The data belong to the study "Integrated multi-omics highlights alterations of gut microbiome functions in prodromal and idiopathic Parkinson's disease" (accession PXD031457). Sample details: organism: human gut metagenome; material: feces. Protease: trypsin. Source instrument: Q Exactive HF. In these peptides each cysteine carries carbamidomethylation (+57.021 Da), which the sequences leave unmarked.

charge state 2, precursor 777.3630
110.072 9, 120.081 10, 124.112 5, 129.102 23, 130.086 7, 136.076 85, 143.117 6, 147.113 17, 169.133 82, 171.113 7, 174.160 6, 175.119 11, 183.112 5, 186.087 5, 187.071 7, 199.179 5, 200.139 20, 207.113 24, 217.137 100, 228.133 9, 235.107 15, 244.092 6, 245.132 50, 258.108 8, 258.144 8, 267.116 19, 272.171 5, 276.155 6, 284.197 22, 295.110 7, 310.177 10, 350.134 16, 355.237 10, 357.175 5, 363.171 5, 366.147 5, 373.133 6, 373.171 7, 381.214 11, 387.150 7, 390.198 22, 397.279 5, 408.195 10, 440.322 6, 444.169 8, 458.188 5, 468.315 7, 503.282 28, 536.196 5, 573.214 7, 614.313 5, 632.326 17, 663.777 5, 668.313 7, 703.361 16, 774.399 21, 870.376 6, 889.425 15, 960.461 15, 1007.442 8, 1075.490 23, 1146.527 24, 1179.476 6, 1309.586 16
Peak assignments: 147.113 y1 +K, 276.155 y2 +E, 390.198 y3 +N, 503.282 y4 +L, 632.326 y5 +E, 703.361 y6 +A, 774.399 y7 +A, 889.425 y8 +D, 960.461 y9 +A, 1075.490 y10 +D, 1146.527 y11 +A, 1309.586 y12 +Y, 245.132 b2 +IM, 408.195 b3 +Y, 129.102 y1-18, 130.086 y1-17, 258.144 y2-18, 373.171 y3-17, 614.313 y5-18, 217.137 a2, 187.071 AD internal, 200.139 LN-28 internal, 207.113 YA-28 internal, 228.133 LN internal, 235.107 YA internal, 244.092 NE internal, 258.108 ADA internal, 267.116 MY-28 internal, 295.110 MY internal, 350.134 YAD internal, 357.175 ELN internal, 366.147 MYA internal, 373.133 ADAD internal, 387.150 DAAE internal, 136.076 immonium Y
Leading candidate: IMYADADAAELNEK
Assignment confidence: 99%
Mods: none
Chemical formula: C66H104N16O25S
Theoretical neutral mass: 1552.7079 Da
Bonds covered: 12 of 13
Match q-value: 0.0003
Neutral mass: 1552.711 Da